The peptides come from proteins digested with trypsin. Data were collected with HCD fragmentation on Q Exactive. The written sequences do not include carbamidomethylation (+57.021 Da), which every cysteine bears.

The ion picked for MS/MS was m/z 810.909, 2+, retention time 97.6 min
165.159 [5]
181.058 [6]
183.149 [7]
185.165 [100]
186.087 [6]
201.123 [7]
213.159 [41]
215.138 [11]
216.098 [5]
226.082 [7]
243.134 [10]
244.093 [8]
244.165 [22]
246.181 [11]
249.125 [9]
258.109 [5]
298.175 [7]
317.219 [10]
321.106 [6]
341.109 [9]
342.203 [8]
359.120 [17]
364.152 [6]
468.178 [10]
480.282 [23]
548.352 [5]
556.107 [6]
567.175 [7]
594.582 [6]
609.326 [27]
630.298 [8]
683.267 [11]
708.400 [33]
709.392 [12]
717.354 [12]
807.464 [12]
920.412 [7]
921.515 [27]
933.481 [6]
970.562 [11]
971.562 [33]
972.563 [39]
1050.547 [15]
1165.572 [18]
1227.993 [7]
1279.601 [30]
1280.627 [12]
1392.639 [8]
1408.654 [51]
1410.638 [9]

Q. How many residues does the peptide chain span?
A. 14 residues.

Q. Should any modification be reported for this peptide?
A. None to report.

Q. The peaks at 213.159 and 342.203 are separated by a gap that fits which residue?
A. The peaks are 129.044 apart, matching glutamate (E) with residue mass 129.043.

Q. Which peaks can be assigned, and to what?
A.
y2 +VK: 246.181
y3 +A: 317.219
y4 +Y: 480.282
y5 +E: 609.326
y6 +V: 708.400
y7 +V: 807.464
y8 +N: 921.515
y9 +E: 1050.547
y10 +D: 1165.572
y11 +N: 1279.601
y12 +E: 1408.654
b2 +VI: 213.159
b3 +E: 342.203
a2: 185.165
int IE-CO: 215.138
int EN-CO: 216.098
int EN-H2O: 226.082
int IE: 243.134
int EN: 244.093
int END-H2O: 341.109
int END: 359.120
int EYA: 364.152

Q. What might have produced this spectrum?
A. VIENDENVVEYAVK, 99%

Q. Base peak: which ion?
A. It is a2 at m/z 185.165: the first 2 residues (VI), charge 1+, minus CO.